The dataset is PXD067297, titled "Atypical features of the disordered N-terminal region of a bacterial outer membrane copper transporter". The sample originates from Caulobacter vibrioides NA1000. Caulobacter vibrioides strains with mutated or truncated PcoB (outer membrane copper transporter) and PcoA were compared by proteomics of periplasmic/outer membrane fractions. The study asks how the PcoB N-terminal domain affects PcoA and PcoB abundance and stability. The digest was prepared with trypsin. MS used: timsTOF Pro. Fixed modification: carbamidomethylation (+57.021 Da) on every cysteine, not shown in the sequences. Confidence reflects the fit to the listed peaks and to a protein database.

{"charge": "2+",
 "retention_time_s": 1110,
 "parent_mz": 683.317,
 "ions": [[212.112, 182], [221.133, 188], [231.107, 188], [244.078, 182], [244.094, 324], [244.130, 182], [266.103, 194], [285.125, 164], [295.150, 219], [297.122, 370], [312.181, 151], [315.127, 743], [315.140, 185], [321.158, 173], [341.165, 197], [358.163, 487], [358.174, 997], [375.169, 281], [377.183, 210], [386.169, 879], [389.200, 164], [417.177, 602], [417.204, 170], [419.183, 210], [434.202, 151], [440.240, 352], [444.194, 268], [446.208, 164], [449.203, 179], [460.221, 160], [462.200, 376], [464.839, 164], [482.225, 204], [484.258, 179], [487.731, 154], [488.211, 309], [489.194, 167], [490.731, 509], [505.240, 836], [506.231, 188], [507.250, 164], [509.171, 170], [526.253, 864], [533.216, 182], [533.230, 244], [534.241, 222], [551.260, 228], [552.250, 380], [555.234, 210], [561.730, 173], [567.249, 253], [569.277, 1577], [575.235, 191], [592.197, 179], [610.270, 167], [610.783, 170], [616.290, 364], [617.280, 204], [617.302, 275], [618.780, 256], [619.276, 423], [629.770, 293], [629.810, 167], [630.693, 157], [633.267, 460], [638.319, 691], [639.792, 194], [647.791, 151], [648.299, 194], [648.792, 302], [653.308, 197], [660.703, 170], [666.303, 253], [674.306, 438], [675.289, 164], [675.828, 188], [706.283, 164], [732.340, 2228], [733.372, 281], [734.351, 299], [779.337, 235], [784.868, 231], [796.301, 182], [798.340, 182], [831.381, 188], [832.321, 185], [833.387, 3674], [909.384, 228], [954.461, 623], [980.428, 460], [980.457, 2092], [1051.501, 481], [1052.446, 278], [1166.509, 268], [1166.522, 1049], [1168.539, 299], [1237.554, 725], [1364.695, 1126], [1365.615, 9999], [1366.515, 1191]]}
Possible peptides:
1. AGADAFTYEQHR [highly likely, 90%]
Modifications: none; Molecular formula: C59H84N18O20; Measured neutral mass: 1364.619 Da
Explained peaks: {"244.094": "int GAD", "295.150": "y2-NH3", "297.122": "b4-H2O", "312.181": "y2", "315.127": "b4", "358.174": "a5", "386.169": "b5", "417.204": "y6 2+", "440.240": "y3", "482.225": "y7-NH3 2+", "490.731": "y7 2+", "505.240": "a6", "526.253": "y8 2+", "533.230": "b6", "551.260": "y4-H2O", "552.250": "y4-NH3", "569.277": "y4", "610.270": "y10-H2O 2+", "619.276": "y10 2+", "647.791": "y11 2+", "674.306": "parent-H2O 2+", "732.340": "y5", "779.337": "b8-H2O", "833.387": "y6", "980.457": "y7", "1051.501": "y8", "1166.522": "y9", "1237.554": "y10", "1365.615": "parent"}